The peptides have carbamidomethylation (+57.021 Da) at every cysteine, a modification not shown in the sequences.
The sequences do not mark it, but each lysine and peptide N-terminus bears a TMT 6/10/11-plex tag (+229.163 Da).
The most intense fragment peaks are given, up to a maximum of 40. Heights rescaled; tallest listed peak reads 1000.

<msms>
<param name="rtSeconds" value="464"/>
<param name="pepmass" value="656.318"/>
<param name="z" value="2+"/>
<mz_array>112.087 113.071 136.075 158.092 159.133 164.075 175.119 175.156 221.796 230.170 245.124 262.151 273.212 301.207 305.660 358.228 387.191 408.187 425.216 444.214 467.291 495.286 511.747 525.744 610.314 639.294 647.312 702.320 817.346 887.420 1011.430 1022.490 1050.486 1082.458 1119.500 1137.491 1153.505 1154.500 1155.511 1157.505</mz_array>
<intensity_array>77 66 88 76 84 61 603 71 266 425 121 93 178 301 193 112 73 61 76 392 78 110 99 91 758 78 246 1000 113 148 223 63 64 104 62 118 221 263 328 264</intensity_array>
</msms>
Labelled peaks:
175.119 y1
262.151 y2
425.216 y3
702.320 y5
817.346 y6
1011.430 y8
301.207 b1
358.228 b2
495.286 b3
610.314 b4
305.660 b4 2+
387.191 b5 2+
887.420 b6
444.214 b6 2+
1050.486 b7
525.744 b7 2+
158.092 y1-NH3
245.124 y2-NH3
408.187 y3-NH3
1119.500 b8-H2O
273.212 a1
467.291 a3
1022.490 a7
647.312 parent-H2O 2+
112.087 Imm-R-NH3
136.075 Imm-Y
230.170 whole tag
Top hit: AGHDYNYSR 99%
Monoisotopic mass: 1310.6207 Da | Intensity explained: 74% | Cleavages seen: 8 of 8 | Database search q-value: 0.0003 | From protein: L-aspartate oxidase (nadB, A0ABX6NBU5) | Measured neutral mass: 1310.621 Da | Order not shown by the fragments: none

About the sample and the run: The origin of the sample is Oceanidesulfovibrio marinus. Sample conditions: run type: fraction series; strain: CS1; material: cells. Digestion enzyme: trypsin. Which instrument and fragmentation? Q Exactive Plus and HCD.